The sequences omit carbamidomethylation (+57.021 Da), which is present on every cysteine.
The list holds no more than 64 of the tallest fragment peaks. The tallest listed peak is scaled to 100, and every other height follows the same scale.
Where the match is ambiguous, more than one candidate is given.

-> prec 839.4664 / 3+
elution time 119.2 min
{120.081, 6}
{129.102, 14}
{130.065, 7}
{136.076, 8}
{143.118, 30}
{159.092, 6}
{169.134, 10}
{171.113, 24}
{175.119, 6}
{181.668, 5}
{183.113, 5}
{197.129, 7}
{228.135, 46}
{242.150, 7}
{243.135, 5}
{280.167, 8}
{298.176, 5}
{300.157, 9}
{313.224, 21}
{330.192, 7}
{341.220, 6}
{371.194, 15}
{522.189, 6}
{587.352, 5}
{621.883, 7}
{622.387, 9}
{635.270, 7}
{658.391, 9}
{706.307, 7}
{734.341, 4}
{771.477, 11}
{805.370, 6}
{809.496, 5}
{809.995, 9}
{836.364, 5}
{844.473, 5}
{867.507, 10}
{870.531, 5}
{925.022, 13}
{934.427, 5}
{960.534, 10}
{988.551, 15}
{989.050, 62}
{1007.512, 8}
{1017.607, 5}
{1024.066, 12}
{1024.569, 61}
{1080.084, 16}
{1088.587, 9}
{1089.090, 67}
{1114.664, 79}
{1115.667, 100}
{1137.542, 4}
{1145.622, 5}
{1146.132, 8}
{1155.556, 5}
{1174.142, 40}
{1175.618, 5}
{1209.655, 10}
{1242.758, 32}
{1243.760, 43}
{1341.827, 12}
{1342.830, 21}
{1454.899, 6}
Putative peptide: VAGLEAGADDYLVKPFVLAELVAR, 99%
Mass error: +3.5 ppm
Cleavages seen: 15 of 23
From protein: Transcriptional regulatory protein PrrA (prrA, P9WGM1)
Residues: 95-118
Organism: Mycobacterium tuberculosis
Residues whose order the peaks leave open: V1-A2, G7-D10, F16-V17, E20-A23
Marked peaks: 175.119 y1, 587.352 y5, 658.391 y6, 771.477 y7, 1017.607 y9, 1114.664 y10, 1242.758 y11, 621.883 y11^2, 1341.827 y12, 1454.899 y13, 809.496 y14^2, 988.551 y18^2, 1024.066 y19^2, 1088.587 y20^2, 171.113 b2, 228.135 b3, 341.220 b4, 143.118 a2, 313.224 a4, 242.150 int(AGL), 300.157 int(GLE), 371.194 int(AGLE), 120.081 F immonium, 136.076 Y immonium, 622.387 y11^2 isotope, 809.995 y14^2 isotope, 1115.667 y10 isotope, 1243.760 y11 isotope

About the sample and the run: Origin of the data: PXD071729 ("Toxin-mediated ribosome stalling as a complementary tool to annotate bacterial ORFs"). The sample material stems from Mycobacterium tuberculosis H37Rv. Digest: trypsin. Instrument of acquisition: Orbitrap Eclipse.